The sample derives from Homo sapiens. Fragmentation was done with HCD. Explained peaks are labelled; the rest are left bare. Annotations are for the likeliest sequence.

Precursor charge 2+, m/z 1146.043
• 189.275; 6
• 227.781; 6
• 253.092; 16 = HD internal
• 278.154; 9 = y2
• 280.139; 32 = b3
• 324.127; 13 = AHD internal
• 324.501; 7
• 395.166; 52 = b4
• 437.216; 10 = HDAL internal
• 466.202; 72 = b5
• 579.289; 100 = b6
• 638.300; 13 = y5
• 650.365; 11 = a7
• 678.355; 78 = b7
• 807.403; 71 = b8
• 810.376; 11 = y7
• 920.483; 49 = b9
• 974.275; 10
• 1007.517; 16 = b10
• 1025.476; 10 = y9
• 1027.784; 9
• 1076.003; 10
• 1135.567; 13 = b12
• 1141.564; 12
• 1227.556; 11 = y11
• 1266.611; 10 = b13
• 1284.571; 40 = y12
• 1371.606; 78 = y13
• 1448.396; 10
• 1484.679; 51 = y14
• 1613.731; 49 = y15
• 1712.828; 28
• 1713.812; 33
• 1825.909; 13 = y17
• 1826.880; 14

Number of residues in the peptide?
22 residues.

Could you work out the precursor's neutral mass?
2290.071 Da, from (m/z − 1.00728) × 2.

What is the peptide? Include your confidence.
1. AAHDALVELSGAMNTTAC(+57.02)SLMK - 99%